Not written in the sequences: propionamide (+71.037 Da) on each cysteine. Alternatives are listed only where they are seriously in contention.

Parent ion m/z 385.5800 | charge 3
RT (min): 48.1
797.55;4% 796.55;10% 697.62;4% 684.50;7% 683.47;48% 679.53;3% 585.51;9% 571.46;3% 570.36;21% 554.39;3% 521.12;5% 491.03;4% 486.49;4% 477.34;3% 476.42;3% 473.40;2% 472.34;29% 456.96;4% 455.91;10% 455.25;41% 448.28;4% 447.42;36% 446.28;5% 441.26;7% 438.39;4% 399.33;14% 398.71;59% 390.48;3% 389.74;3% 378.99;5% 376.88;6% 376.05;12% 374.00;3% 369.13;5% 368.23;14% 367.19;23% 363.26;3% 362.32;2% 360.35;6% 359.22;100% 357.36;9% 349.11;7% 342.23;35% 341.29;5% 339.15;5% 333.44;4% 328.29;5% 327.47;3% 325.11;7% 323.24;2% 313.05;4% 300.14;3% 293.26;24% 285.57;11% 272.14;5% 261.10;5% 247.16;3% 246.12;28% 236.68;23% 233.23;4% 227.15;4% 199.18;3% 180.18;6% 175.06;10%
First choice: NKVVELLLAR
Confidence in the match: near certain, 99%
Mods: none | Chemical formula: C52H95N15O14 | Backbone bonds with an ion: 6 of 9 | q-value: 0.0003 | Order not shown by the fragments: N1-V4
Fragment ions: 175.06 -> y1, 236.68 -> y4²⁺, 246.12 -> y2, 285.57 -> b5²⁺, 293.26 -> y5²⁺, 341.29 -> y3-H2O, 342.23 -> b3 or b6²⁺, 359.22 -> y3, 360.35 -> y3 iso1, 398.71 -> b7²⁺, 441.26 -> b4, 455.25 -> b8²⁺, 472.34 -> y4, 473.40 -> y4 iso1, 570.36 -> b5, 571.46 -> b5 iso1, 585.51 -> y5, 683.47 -> b6, 684.50 -> b6 iso1, 796.55 -> b7, 797.55 -> b7 iso1

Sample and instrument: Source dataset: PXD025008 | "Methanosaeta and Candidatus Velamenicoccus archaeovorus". Recorded for this sample: run type: fraction series; organism: Methanosaeta and Candidatus Velamenicoccus archaeovorus (enrichment culture); material: cells; medium: methanogenic medium with limonene as carbon source; fraction: gel slice 10. Proteins were cut into peptides with trypsin. Which instrument and fragmentation? LTQ Orbitrap Velos and CID. MS2 resolution: low (0.5 m/z tolerance).